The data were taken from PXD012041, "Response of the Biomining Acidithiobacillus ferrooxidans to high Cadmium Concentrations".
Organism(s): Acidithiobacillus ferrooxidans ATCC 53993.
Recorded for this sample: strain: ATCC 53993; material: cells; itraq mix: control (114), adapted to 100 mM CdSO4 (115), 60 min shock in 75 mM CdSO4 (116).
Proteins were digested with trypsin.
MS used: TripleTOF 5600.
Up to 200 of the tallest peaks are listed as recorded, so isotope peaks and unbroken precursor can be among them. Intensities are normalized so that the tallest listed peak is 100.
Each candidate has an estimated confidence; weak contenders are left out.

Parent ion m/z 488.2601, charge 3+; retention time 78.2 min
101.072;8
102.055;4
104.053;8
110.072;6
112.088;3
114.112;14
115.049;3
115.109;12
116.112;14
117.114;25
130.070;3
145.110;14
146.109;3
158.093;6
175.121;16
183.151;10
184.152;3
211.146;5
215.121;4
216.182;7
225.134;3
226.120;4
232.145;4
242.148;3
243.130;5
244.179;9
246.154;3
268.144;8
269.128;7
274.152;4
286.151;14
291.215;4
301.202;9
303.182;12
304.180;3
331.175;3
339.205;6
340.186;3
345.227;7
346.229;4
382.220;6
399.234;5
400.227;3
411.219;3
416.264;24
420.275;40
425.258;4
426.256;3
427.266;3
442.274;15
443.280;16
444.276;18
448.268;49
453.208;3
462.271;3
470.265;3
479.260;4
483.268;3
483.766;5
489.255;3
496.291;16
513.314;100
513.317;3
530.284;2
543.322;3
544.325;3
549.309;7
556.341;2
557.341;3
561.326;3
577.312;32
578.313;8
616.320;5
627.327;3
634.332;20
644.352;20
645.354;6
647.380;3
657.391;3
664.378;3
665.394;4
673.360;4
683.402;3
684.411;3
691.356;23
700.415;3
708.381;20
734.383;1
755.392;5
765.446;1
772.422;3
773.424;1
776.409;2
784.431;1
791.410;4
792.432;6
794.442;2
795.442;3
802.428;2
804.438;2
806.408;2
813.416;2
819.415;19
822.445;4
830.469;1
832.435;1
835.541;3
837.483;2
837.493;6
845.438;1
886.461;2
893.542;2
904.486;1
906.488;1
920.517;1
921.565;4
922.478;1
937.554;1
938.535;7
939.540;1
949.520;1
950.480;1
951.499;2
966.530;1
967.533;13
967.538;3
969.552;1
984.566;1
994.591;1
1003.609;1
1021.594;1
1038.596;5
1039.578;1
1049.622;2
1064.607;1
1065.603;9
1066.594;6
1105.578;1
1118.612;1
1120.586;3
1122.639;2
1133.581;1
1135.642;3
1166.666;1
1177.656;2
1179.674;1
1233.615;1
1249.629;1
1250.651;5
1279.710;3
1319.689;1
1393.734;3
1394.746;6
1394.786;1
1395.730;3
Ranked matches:
  (+144.10)-VGFEGGQMPLQR (prob. 0.99)
Modified residues: an iTRAQ 4-plex tag on the N-terminus
Calculated monoisotopic mass: 1461.7520 Da
Error: +4.4 ppm
Intensity explained: 58%
Bonds covered: 11 of 11
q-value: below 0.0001
Taxon: Acidithiobacillus ferrooxidans
Neutral mass: 1461.758 Da
Interpreted peaks:
- immonium Q, 101.072
- immonium E, 102.055
- immonium M, 104.053
- immonium R-NH3, 112.088
- reporter, 114.112
- reporter, 115.109
- reporter, 116.112
- reporter, 117.114
- intact tag, 145.110
- y1-NH3, 158.093
- y1, 175.121
- PL-CO internal, 183.151
- PL internal, 211.146
- a1, 216.182
- b1, 244.179
- y2-NH3, 286.151
- b2, 301.202
- y2, 303.182
- PLQ internal, 339.205
- y3-NH3, 399.234
- y3, 416.264
- a3, 420.275
- b3, 448.268
- y4-NH3, 496.291
- y4, 513.314
- b4, 577.312
- b4 isotope, 578.313
- b5-H2O, 616.320
- y5-NH3, 627.327
- b5, 634.332
- y5, 644.352
- y5 isotope, 645.354
- b6, 691.356
- y6-NH3, 755.392
- y6, 772.422
- y6 isotope, 773.424
- b7, 819.415
- y8, 886.461